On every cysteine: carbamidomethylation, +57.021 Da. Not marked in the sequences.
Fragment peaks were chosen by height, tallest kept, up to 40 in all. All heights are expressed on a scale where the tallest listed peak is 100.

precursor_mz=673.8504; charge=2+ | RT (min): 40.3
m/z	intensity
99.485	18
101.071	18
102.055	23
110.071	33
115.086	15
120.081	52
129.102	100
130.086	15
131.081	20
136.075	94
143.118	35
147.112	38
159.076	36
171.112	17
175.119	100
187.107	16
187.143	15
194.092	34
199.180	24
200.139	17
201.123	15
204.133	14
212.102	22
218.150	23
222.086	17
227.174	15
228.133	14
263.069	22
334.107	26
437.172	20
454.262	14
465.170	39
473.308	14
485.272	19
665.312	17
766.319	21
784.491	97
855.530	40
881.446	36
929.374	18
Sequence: ASADM(ox)APTIAALAK 0.90
Monoisotopic mass: 1345.6912 Da | Precursor error: -3.6 ppm | Matched intensity: 39% | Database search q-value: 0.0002 | Protein match: Aspartate/glutamate/uridylate kinase domain-containing protein (PTTT1_LOCUS29331, A0A8J9X637) | Species: Phaeodactylum tricornutum | Precursor neutral mass: 1345.686 Da
Fragment matches: y1-H2O (129.102); y1-NH3 (130.086); a2 (131.081); y1 (147.112); b2 (159.076); y2-H2O (200.139); y2-NH3 (201.123); b3-H2O (212.102); y2 (218.150); int. ADM(ox) (334.107); int. PTIAA (454.262); y5 (473.308); y8 (784.491); y9 (855.530)

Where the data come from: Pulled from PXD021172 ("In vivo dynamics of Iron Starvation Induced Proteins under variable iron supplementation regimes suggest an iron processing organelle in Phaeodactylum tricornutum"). Origin (species): Phaeodactylum tricornutum. Conditions of this sample: material: cells. Proteolysis was carried out with trypsin. Instrument | Q Exactive Plus.